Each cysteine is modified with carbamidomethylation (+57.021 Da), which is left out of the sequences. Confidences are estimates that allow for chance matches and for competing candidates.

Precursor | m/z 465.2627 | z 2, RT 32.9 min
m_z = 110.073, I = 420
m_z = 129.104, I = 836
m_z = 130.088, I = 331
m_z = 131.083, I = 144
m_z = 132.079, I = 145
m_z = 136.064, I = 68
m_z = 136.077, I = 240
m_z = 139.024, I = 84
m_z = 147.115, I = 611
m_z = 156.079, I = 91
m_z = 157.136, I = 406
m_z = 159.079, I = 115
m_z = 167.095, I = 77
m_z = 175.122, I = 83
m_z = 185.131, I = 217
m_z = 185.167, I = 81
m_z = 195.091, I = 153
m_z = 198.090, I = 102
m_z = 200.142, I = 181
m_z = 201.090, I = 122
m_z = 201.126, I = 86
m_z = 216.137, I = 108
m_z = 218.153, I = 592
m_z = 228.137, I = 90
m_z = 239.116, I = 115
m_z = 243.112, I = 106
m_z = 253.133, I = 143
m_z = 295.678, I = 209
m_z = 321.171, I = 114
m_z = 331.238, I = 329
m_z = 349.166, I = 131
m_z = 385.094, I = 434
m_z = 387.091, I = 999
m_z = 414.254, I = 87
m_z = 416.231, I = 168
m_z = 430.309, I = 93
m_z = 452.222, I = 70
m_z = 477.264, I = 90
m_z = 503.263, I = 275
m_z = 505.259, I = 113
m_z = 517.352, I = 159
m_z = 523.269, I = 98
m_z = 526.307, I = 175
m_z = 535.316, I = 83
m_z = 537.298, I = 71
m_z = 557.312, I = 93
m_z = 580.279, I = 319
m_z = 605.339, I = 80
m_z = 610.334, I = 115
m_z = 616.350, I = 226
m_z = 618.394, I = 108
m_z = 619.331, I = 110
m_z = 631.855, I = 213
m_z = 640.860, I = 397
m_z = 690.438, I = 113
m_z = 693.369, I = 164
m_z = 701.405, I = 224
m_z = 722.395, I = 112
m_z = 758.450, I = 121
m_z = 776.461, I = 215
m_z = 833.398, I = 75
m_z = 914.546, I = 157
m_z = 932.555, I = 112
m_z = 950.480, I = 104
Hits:
#1 EAIISPGSR, probability 0.90
Molecular formula: C39H68N12O14 | Calculated monoisotopic mass: 928.4978 Da | Precursor mass error: +14.0 ppm | Explained intensity: 7% | Cleavages seen: 5 of 8 | Source protein: 2-succinyl-5-enolpyruvyl-6-hydroxy-3-cyclohexene-1-carboxylate synthase (menD, A0A7Z8CZF7) | Precursor neutral mass: 928.511 Da
Interpreted peaks:
503.26  y5
616.35  y6
416.23  y4
201.09  b2
175.12  y1

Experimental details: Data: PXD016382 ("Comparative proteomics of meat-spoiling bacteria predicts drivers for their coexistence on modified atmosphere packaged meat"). Sample details: material: bacterial cells; medium: meat simulation medium; time: exponential growth phase. The digestion used trypsin. MS2 spectra: HCD, acquired on Q Exactive HF-X.